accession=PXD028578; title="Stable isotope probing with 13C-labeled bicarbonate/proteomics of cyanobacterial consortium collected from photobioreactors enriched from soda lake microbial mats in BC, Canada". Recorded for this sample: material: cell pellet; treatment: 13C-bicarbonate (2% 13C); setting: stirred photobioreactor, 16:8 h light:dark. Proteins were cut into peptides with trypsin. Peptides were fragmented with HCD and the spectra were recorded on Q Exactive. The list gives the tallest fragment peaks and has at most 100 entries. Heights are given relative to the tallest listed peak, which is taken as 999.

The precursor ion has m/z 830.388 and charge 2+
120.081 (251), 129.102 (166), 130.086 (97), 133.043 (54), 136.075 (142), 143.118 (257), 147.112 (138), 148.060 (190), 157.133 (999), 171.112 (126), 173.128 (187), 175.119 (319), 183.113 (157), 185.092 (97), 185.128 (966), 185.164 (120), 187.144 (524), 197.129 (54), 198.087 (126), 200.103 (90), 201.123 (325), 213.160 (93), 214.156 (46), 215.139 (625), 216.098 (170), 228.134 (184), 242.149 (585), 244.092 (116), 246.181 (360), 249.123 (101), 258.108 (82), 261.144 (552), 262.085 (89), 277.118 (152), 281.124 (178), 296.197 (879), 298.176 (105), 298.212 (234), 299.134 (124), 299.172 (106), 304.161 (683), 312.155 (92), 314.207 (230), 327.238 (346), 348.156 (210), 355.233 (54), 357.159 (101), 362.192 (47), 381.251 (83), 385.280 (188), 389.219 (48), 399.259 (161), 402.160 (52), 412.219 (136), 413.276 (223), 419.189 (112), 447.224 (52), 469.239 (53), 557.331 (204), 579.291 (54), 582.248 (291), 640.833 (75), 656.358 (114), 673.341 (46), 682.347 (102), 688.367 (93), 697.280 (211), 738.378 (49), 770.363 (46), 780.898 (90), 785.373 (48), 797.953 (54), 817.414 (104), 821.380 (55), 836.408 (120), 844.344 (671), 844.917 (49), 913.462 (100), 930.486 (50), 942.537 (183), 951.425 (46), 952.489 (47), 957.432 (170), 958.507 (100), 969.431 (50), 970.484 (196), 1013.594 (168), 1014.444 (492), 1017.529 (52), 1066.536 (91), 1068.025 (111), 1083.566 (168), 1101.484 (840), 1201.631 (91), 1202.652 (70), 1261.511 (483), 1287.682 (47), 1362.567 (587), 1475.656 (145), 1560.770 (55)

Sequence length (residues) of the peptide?
14 residues long.

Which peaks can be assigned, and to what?
Imm-F = 120.08, Imm-C(cam) = 133.04, Imm-Y = 136.08, GI-28 internal = 143.12, a2 = 157.13, GI internal = 171.11, y1 = 175.12, b2 = 185.13, LT-28 internal = 187.14, LT-18 internal = 197.13, LT internal = 215.14, TC[Carbamidomethyl] internal = 262.09, b3 = 298.21, y2 = 304.16, b4-18 = 381.25, b4 = 399.26, y3-17 = 402.16, y3 = 419.19, y4 = 582.25, y5 = 697.28, precursor-18(2+) = 821.38, y6 = 844.34, y7 = 957.43, y8 = 1014.44, y9 = 1101.48, y10 = 1261.51, y11 = 1362.57, y12 = 1475.66

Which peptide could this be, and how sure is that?
1) AILTC[Carbamidomethyl]SGIFDYDER, 99%